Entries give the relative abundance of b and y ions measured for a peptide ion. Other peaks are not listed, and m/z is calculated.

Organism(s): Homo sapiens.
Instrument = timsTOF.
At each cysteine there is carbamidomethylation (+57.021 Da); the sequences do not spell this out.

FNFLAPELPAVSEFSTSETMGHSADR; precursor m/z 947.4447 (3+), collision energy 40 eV
262.119/0.54 <b2>
409.187/0.68 <b3>
522.271/1.00 <b4>
585.274/0.51 <y5>
593.308/0.68 <b5>
596.257/0.57 <y11++>
642.295/0.45 <y6>
954.923/0.49 <y18++>
1003.426/0.35 <y9>
1075.987/0.50 <y20++>
1124.513/0.58 <y21++>
1160.031/0.35 <y22++>
1191.506/0.24 <y11>
1216.574/0.52 <y23++>
1278.538/0.40 <y12>
1290.108/0.74 <y24++>

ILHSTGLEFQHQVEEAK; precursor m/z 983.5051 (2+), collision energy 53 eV
364.234/1.00 <b3>
451.266/0.12 <b4>
476.235/0.47 <y4>
552.314/0.39 <b5>
575.304/0.43 <y5>
609.336/0.42 <b6>
703.362/0.43 <y6>
722.420/0.48 <b7>
840.421/0.26 <y7>
851.462/0.95 <b8>
1115.548/0.43 <y9>
1244.591/0.31 <y10>
1263.648/0.37 <b11>
1602.776/0.66 <y14>

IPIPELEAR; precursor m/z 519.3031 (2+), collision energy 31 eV
211.144/0.16 <b2>
375.199/0.15 <y3>
421.281/0.13 <b4>
488.283/0.24 <y4>
617.325/0.26 <y5>
714.378/1.00 <y6>
827.462/0.34 <y7>
863.487/0.09 <b8>
924.515/0.18 <y8>

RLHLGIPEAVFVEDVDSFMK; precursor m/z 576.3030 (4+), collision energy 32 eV
407.251/0.48 <b3>
458.772/1.00 <b8++>
494.290/0.87 <b9++>
512.254/0.44 <y4>
520.335/0.46 <b4>
543.825/0.71 <b10++>
577.357/0.54 <b5>
617.359/0.40 <b11++>
627.281/0.66 <y5>
690.441/0.92 <b6>
726.349/0.60 <y6>
841.376/0.26 <y7>
916.536/0.18 <b8>
970.419/0.08 <y8>
987.573/0.53 <b9>
1069.487/0.70 <y9>
1216.555/0.34 <y10>

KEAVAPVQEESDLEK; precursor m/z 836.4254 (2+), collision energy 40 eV
329.182/0.67 <b3>
389.239/0.83 <y3>
428.250/0.90 <b4>
499.287/0.99 <b5>
504.266/1.00 <y4>
720.341/0.51 <y6>
977.442/0.56 <y8>
1081.552/0.65 <b10>
1173.563/0.49 <y10>
1244.600/0.57 <y11>
1396.695/0.89 <b13>

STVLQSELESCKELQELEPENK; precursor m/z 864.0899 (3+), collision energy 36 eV
288.155/0.19 <b3>
401.239/0.77 <b4>
487.251/0.32 <y4>
493.743/0.79 <y8++>
529.298/0.70 <b5>
616.330/0.47 <b6>
729.378/0.61 <y6>
802.385/0.99 <y13++>
802.895/0.53 <b14++>
858.420/0.62 <y7>
858.457/0.49 <b8>
866.907/0.79 <y14++>
866.925/0.62 <b15++>
923.449/0.73 <y15++>
931.446/1.00 <b16++>
986.479/0.24 <y8>
987.499/0.44 <b9>
987.970/0.60 <y16++>
987.988/0.08 <b17++>
1031.486/0.74 <y17++>
1074.531/0.18 <b10>
1095.515/0.63 <y18++>
1099.563/0.16 <y9>
1152.057/0.68 <y19++>

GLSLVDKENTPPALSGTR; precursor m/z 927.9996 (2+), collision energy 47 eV
258.145/0.43 <b3>
371.229/0.24 <b4>
420.220/0.22 <y4>
470.297/0.51 <b5>
533.304/0.10 <y5>
701.394/0.43 <y7>
713.419/0.25 <b7>
798.447/1.00 <y8>
842.462/0.35 <b8>
899.495/0.21 <y9>
956.505/0.22 <b9>
1013.537/0.17 <y10>
1057.552/0.14 <b10>
1142.580/0.20 <y11>
1270.675/0.23 <y12>
1385.702/0.09 <y13>

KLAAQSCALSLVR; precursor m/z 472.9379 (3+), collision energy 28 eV
313.223/0.13 <b3>
384.261/0.12 <b4>
387.271/0.28 <y3>
474.303/1.00 <y4>
512.319/0.42 <b5>
572.313/0.11 <b11++>
587.388/0.33 <y5>
599.351/0.25 <b6>
658.425/0.51 <y6>
759.382/0.18 <b7>
818.455/0.25 <y7>
830.419/0.17 <b8>
905.487/0.12 <y8>
943.503/0.09 <b9>

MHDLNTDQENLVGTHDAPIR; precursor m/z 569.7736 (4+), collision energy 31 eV
269.107/0.47 <b2>
354.693/0.33 <y6++>
384.134/0.38 <b3>
385.256/0.22 <y3>
405.217/0.13 <y7++>
433.728/0.29 <y8++>
456.293/0.28 <y4>
483.262/1.00 <y9++>
497.218/0.41 <b4>
539.804/0.65 <y10++>
542.722/0.32 <b9++>
571.320/0.19 <y5>
596.825/0.37 <y11++>
611.261/0.37 <b5>
661.347/0.58 <y12++>
708.379/0.58 <y6>
712.308/0.46 <b6>
725.376/0.39 <y13++>
782.889/0.20 <y14++>
809.426/0.20 <y7>
827.335/0.17 <b7>
853.384/0.22 <b15++>
866.448/0.28 <y8>
955.394/0.17 <b8>
965.516/0.53 <y9>
1078.600/0.21 <y10>
1198.479/0.37 <b10>

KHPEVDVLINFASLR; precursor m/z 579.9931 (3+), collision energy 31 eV
403.214/0.70 <b7++>
446.272/0.87 <y4>
459.756/1.00 <b8++>
467.279/0.10 <y8++>
573.319/0.65 <b10++>
593.341/0.53 <y5>
707.383/0.09 <y6>
805.420/0.83 <b7>
805.438/0.28 <y14++>
820.468/0.52 <y7>
918.504/0.53 <b8>
1145.631/0.61 <b10>

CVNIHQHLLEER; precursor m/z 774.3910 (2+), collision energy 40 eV
304.162/1.00 <y2>
374.149/0.29 <b3>
433.204/0.28 <y3>
487.233/0.19 <b4>
546.288/0.35 <y4>
624.292/0.32 <b5>
659.372/0.48 <y5>
752.351/0.42 <b6>
796.431/0.66 <y6>
889.410/0.10 <b7>
924.490/0.40 <y7>
1002.494/0.32 <b8>
1061.549/0.36 <y8>
1288.676/0.05 <y10>